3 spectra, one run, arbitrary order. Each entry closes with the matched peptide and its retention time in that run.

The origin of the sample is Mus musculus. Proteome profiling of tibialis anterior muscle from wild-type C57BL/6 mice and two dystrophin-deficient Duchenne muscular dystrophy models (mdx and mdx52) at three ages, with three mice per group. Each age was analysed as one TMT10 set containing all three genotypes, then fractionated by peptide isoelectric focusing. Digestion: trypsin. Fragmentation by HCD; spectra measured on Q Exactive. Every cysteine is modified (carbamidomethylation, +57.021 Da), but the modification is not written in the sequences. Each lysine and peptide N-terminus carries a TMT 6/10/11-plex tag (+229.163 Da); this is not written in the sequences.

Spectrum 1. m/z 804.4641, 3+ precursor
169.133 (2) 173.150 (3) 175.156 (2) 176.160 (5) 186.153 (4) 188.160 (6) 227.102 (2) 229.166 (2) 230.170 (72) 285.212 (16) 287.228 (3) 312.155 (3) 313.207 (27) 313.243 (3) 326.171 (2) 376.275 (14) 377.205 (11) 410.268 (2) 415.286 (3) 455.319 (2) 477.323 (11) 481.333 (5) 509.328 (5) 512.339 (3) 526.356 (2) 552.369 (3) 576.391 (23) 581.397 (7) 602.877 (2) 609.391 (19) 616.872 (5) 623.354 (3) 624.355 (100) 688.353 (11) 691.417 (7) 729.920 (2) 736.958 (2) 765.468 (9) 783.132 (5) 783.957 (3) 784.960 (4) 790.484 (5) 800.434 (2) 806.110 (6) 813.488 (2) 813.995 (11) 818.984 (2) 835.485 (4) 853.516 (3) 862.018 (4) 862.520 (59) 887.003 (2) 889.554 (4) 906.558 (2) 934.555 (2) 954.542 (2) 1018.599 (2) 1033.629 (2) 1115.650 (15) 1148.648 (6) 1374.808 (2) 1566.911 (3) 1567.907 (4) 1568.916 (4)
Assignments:
* 376.275 = y1 +K
* 477.323 = y2 +T
* 576.391 = y3 +V
* 691.417 = y4 +D
* 790.484 = y5 +V
* 889.554 = y6 +V
* 1018.599 = y7 +E
* 1115.650 = y8 +P
* 736.958 = y9^2 +K
* 765.468 = y10^2 +G
* 813.995 = y11^2 +P
* 862.520 = y12^2 +P
* 377.205 = b1 +M[+15.9949]
* 688.353 = b4 +PVD
* 853.516 = y12-H2O^2
* 509.328 = b3-CH4SO
* 624.355 = b4-CH4SO
* 783.132 = prec-CH4SO^3
* 312.155 = int. PVD
* 326.171 = int. PEV
* 512.339 = int. PGK
* 609.391 = int. PPGK
* 835.485 = int. PPGKPE
* 230.170 = cleaved tag
Candidates:
1) M[+15.9949]PVDPPGKPEVVDVTK | 0.99
Elution time: 41.0 minutes

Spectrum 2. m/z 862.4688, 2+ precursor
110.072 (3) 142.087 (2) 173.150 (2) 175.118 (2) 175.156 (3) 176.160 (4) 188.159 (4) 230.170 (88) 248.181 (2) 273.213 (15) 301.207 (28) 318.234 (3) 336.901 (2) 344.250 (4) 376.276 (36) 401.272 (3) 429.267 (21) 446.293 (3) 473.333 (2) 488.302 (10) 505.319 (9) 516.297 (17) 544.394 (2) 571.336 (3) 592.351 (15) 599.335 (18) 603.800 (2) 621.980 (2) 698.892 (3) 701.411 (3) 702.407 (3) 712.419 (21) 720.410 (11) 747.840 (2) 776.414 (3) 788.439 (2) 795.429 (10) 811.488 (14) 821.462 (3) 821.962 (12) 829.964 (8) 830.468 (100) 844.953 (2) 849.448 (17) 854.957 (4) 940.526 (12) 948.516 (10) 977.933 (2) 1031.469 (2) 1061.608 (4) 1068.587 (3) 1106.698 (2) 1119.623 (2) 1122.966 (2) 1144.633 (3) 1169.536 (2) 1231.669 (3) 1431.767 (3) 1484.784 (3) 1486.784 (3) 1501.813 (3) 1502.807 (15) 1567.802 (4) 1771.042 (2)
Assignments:
* 376.276 = y1 +K
* 505.319 = y2 +E
* 592.351 = y3 +S
* 720.410 = y4 +Q
* 849.448 = y5 +E
* 948.516 = y6 +V
* 1061.608 = y7 +L
* 301.207 = b1 +A
* 429.267 = b2 +Q
* 516.297 = b3 +S
* 776.414 = b5 +M[+15.9949]L
* 702.407 = y4-H2O
* 1144.633 = y8-CH4SO
* 1231.669 = y9-CH4SO
* 599.335 = b4-CH4SO
* 712.419 = b5-CH4SO
* 811.488 = b6-CH4SO
* 940.526 = b7-CH4SO
* 1068.587 = b8-CH4SO
* 273.213 = a1
* 401.272 = a2
* 488.302 = a3
* 830.468 = prec-CH4SO^2
* 230.170 = cleaved tag
Candidates:
1) AQSM[+15.9949]LVEQSEK | 0.99
Elution time: 28.1 minutes

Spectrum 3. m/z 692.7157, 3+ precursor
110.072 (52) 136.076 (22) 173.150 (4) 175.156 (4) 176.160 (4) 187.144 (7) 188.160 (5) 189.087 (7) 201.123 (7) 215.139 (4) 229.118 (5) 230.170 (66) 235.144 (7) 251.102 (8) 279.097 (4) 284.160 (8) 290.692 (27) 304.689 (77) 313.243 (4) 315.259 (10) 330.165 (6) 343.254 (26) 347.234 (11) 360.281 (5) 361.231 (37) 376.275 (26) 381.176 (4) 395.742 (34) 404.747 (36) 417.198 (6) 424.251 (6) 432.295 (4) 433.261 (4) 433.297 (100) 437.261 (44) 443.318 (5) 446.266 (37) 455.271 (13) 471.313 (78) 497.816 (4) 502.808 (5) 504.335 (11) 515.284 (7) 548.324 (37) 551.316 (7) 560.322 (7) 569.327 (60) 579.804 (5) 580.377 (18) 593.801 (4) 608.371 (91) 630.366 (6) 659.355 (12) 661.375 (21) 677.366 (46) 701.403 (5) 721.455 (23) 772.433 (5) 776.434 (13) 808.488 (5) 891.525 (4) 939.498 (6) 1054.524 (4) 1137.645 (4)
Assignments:
* 376.275 = y1 +K
* 433.297 = y2 +G
* 548.324 = y3 +D
* 677.366 = y4 +E
* 776.434 = y5 +V
* 939.498 = y6 +Y
* 1054.524 = y7 +D
* 343.254 = b1 +I
* 471.313 = b2 +Q
* 608.371 = b3 +H
* 304.689 = b3^2
* 721.455 = b4 +L
* 361.231 = b4^2
* 808.488 = b5 +S
* 404.747 = b5^2
* 455.271 = b6^2 +T
* 1137.645 = b8 +ID
* 569.327 = b8^2
* 659.355 = y4-H2O
* 395.742 = b5-H2O^2
* 891.525 = b6-H2O
* 446.266 = b6-H2O^2
* 502.808 = b7-H2O^2
* 560.322 = b8-H2O^2
* 315.259 = a1
* 443.318 = a2
* 580.377 = a3
* 187.144 = int. TI-CO
* 189.087 = int. ST
* 201.123 = int. LS
* 215.139 = int. TI
* 229.118 = int. ID
* 251.102 = int. DY-CO
* 279.097 = int. DY
* 330.165 = int. TID
* 417.198 = int. STID
* 110.072 = imm(H)
* 136.076 = imm(Y)
* 230.170 = cleaved tag
Candidates:
1) IQHLSTIDYVEDGK | 0.99
Elution time: 42.5 minutes